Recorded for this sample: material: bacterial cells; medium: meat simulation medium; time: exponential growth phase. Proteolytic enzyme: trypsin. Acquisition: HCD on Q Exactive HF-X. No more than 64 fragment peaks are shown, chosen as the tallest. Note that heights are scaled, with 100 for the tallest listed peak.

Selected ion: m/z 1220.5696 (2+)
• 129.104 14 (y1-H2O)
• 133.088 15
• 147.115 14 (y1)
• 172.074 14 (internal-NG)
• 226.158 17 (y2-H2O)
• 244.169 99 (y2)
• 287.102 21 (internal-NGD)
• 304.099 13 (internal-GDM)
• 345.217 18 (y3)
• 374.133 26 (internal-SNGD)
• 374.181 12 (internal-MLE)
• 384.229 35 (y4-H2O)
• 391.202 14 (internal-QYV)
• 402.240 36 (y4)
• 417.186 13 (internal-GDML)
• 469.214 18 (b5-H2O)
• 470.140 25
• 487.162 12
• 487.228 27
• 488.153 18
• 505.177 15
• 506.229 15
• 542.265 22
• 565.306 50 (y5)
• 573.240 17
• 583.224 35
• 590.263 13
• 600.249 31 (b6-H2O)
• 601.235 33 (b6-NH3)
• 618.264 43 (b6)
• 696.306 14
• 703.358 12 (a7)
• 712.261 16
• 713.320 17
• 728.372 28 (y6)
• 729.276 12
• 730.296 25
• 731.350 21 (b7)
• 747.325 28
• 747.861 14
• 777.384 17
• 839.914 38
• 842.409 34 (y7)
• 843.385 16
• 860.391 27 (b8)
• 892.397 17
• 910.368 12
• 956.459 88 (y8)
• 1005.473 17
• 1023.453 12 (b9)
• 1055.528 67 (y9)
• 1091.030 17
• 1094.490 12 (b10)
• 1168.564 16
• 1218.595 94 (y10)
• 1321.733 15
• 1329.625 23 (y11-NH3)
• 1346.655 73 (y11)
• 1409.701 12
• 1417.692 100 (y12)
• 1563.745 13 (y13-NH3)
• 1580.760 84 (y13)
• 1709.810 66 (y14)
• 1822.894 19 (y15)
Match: ISNGDMLEYAQYVNNYYGTPK, probability 90%
Modified residues: none
Formula: C109H158N26O36S
Theoretical neutral mass: 2439.1053 Da
Mass error: +7.9 ppm
Share of listed intensity explained: 71%
Backbone bonds with an ion: 15 of 20
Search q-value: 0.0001
Measured neutral mass: 2439.125 Da
Order not shown by the fragments: I1-M6